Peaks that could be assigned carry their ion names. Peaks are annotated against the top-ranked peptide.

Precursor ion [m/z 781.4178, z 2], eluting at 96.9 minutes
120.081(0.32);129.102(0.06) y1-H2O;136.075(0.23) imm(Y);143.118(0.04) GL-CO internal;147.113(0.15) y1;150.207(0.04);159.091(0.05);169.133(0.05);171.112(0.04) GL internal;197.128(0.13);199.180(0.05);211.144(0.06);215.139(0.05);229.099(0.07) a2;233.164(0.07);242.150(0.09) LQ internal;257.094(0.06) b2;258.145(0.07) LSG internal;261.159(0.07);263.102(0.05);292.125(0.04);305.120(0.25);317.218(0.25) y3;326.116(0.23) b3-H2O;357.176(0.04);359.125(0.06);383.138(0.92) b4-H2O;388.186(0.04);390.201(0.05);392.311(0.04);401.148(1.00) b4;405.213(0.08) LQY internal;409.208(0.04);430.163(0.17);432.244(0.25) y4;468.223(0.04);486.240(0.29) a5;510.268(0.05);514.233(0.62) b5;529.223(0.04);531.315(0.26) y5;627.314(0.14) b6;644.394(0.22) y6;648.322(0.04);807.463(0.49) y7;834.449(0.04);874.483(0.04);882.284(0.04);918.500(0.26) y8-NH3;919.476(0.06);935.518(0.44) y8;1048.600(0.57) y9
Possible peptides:
  C[Pyro-carbamidomethyl]LSGLLQYIVDGLK: 0.75
Observed mass: 1560.821 Da

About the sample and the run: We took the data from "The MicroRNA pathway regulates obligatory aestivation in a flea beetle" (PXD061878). Taxonomy: Psylliodes chrysocephalus. Conditions of this sample: material: whole body, adult females (pool of 4). The protein sample was treated with trypsin for digestion. Spectra were recorded on Q Exactive using HCD fragmentation.